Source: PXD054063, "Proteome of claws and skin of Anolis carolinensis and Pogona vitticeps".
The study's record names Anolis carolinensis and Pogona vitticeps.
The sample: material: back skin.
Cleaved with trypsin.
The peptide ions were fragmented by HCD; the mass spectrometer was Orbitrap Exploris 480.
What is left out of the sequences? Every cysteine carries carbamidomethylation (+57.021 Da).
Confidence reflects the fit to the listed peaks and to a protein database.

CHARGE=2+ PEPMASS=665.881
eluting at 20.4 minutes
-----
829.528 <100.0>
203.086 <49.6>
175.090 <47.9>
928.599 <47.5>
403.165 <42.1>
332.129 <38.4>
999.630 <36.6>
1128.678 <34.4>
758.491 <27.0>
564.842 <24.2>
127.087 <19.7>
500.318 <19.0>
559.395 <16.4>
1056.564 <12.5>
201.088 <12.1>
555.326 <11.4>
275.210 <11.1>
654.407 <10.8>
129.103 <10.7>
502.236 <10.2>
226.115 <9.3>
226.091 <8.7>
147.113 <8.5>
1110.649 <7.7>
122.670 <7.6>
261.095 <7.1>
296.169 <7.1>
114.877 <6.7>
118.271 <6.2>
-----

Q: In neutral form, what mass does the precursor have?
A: That works out to 1329.747 Da: (m/z − 1.00728) × 2.

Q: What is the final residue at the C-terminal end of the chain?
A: K, lysine.

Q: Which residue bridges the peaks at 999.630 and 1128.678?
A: A residue mass of 129.043, that of glutamate (E), matches the observed gap of 129.048.

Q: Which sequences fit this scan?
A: AMEAVAAQGKVKK (confidence 0.99)

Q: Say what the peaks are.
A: y1-H2O+ 129.103; y1+ 147.113; a2+ 175.090; internal EA 201.088; b2+ 203.086; y2+ 275.210; b3+ 332.129; b4+ 403.165; y10++ 500.318; b5+ 502.236; y5+ 559.395; y11++ 564.842; y7+ 758.491; y8+ 829.528; y9+ 928.599; y10+ 999.630; b11+ 1056.564; y11+ 1128.678

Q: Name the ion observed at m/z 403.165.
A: Ion b4+ is the peak at m/z 403.165: the first 4 residues (AMEA), charge 1+.